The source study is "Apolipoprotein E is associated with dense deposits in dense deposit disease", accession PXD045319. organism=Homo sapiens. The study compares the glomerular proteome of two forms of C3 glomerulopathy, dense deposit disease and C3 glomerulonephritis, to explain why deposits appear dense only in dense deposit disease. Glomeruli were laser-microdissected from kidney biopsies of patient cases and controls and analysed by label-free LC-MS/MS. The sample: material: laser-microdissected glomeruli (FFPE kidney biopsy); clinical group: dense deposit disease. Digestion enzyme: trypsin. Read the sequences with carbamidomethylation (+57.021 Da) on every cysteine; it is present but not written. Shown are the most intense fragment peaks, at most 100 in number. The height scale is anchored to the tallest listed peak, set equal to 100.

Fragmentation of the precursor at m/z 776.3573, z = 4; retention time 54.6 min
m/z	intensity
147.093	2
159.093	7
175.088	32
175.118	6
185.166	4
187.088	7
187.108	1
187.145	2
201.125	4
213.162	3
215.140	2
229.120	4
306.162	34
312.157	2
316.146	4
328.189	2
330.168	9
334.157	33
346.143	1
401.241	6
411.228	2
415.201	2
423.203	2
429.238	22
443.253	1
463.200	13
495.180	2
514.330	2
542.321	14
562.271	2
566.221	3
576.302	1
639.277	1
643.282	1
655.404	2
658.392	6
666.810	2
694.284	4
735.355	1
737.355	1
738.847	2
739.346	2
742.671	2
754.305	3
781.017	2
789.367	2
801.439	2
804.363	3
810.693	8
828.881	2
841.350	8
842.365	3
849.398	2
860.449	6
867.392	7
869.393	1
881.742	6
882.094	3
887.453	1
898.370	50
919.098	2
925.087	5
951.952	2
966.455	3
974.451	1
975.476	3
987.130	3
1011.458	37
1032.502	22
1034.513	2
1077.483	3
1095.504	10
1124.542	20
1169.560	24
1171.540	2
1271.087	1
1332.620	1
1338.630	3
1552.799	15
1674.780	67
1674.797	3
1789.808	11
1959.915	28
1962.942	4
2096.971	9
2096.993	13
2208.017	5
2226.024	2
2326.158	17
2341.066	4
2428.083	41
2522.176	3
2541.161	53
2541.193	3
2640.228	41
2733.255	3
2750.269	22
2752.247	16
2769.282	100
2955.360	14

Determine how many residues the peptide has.
27 residues.

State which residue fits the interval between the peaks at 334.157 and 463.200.
Gap 129.043: glutamate (E), residue mass 129.043.

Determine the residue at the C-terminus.
Arginine (R)

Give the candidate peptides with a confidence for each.
FWEVISDEHGIDPTGSYHGDSDLQLER, probability 0.99

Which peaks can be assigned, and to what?
159.093 is imm W; 175.118 is y1; 185.166 is int. VI-CO; 201.125 is int. IS; 213.162 is int. VI; 229.120 is int. EV; 306.162 is a2; 316.146 is b2-H2O; 334.157 is b2; 415.201 is int. WEV; 423.203 is int. HGID; 463.200 is b3; 562.271 is b4; 643.282 is int. PTGSYH; 658.392 is y5; 666.810 is y11²⁺; 738.847 is y13²⁺; 739.346 is y13²⁺ M+1; 742.671 is y20³⁺; 781.017 is y21³⁺; 789.367 is y14²⁺; 828.881 is y15-H2O²⁺; 860.449 is y7; 951.952 is y17²⁺; 975.476 is y8; 1032.502 is y9; 1169.560 is y10; 1271.087 is y23²⁺; 1332.620 is y11; 1674.780 is y15; 1789.808 is y16; 1959.915 is y18; 2096.971 is y19; 2208.017 is y20-H2O; 2226.024 is y20; 2341.066 is y21; 2428.083 is y22; 2541.161 is y23; 2640.228 is y24; 2752.247 is y25-NH3; 2769.282 is y25; 2955.360 is y26
Another precursor seems to contribute: ITDVIIGFQACCR, 2+, precursor 776.88. Ions: 215.140 is b2; 330.168 is b3; 429.238 is b4; 495.180 is y3; 542.321 is b5; 566.221 is y4; 655.404 is b6; 694.284 is y5; 841.350 is y6; 898.370 is y7; 1011.458 is y8; 1124.542 is y9; 1338.630 is y11